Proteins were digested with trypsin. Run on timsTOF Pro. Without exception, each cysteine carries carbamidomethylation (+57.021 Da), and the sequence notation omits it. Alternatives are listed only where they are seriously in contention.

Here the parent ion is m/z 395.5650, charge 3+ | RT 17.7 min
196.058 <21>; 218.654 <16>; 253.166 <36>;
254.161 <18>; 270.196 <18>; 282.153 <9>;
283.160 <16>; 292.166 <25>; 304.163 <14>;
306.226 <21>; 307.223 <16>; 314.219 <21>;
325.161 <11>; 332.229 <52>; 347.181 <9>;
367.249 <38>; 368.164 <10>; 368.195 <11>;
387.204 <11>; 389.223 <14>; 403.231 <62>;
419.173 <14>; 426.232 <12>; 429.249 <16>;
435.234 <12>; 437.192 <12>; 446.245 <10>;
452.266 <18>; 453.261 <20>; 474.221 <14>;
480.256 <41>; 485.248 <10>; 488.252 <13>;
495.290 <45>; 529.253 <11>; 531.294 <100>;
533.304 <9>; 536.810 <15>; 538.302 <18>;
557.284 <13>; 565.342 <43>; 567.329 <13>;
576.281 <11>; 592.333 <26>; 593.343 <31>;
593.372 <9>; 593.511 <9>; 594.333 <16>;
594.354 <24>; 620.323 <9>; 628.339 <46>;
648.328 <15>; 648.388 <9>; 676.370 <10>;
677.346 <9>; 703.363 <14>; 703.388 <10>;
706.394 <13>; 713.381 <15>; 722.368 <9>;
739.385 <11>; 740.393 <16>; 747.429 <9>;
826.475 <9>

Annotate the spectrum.
253.166 = b2-NH3, 270.196 = b2, 314.219 = y3-H2O, 332.229 = y3, 367.249 = b3, 495.290 = y4, 593.343 = b5, 703.388 = y6-H2O

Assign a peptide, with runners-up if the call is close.
IRPPEPYKGK (prob. 0.98)

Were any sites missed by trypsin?
1 left uncut: after K8.

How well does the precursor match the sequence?
We calculate m/z 395.5644, so the error is +1.5 ppm.

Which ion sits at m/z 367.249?
At m/z 367.249 the ion is b3, which denotes the first 3 residues (IRP), charge 1+.